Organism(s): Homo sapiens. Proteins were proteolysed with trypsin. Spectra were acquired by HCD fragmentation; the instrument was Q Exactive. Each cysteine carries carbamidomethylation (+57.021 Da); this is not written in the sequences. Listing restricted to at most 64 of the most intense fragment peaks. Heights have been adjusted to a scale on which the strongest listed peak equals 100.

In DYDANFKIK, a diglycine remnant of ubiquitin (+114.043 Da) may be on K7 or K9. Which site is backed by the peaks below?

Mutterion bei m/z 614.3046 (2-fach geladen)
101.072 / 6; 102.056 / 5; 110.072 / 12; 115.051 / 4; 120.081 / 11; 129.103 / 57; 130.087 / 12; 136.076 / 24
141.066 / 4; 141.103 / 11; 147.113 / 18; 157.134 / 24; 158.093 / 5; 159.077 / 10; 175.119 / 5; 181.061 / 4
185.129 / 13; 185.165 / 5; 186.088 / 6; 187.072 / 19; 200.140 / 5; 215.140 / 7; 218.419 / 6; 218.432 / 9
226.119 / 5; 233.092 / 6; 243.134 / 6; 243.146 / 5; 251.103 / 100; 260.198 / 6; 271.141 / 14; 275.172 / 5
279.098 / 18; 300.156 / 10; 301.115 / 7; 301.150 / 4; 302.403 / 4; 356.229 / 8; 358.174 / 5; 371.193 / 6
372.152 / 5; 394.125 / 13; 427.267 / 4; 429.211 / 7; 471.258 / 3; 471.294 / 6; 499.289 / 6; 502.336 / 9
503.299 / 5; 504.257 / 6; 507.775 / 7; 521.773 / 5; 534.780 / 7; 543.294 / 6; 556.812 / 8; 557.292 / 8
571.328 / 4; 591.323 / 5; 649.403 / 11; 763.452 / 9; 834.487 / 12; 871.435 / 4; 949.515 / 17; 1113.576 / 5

The modification sits at K7, so the peptide is DYDANFK(+114.04)IK. Evidence: y1+ at 147.113 and y2+ at 260.198. Fits K7. Does not fit K9.

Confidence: secure, 99%
Peak annotations: [(147.113, "y1+"), (260.198, "y2+"), (502.336, "y3+"), (649.403, "y4+"), (763.452, "y5+"), (834.487, "y6+"), (949.515, "y7+"), (279.098, "b2+"), (394.125, "b3+"), (129.103, "y1-H2O+"), (130.087, "y1-NH3+"), (251.103, "a2+"), (301.115, "int(DAN)"), (503.299, "int(FK(+114.04)I)"), (504.257, "int(NFK(+114.04))"), (120.081, "immonium F"), (136.076, "immonium Y")]